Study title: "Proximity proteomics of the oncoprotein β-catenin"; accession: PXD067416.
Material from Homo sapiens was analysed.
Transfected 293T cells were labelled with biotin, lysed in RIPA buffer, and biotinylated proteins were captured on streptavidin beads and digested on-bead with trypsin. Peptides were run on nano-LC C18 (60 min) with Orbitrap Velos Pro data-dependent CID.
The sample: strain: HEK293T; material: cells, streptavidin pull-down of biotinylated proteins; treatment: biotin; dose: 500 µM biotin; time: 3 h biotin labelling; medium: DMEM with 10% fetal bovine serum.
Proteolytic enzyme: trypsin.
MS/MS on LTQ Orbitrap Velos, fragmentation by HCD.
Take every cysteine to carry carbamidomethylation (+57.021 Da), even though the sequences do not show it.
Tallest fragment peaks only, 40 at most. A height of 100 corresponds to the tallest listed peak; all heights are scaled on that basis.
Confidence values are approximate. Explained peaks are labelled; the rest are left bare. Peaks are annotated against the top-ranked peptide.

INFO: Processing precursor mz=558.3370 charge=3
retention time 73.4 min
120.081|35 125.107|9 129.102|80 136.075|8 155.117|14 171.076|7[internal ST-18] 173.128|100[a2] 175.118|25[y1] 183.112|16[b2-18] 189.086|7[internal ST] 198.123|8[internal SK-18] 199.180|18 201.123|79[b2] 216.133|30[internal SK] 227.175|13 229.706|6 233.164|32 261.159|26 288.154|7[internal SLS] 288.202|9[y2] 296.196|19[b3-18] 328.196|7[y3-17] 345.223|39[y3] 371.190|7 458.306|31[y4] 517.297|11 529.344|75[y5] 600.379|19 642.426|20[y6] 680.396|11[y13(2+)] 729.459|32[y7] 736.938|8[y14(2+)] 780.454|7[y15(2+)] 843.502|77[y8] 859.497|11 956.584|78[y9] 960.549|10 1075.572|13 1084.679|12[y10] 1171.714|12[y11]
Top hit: LSLSTSKLNSLAIGLR - firm
Calculated monoisotopic mass: 1671.9883 Da
Error: +0.5 ppm
Bond coverage: 14 of 15
Protein: Delta-1-pyrroline-5-carboxylate synthase (ALDH18A1, P54886)
Position in protein: 426-441
Taxon: Homo sapiens
Order not shown by the fragments: S4-T5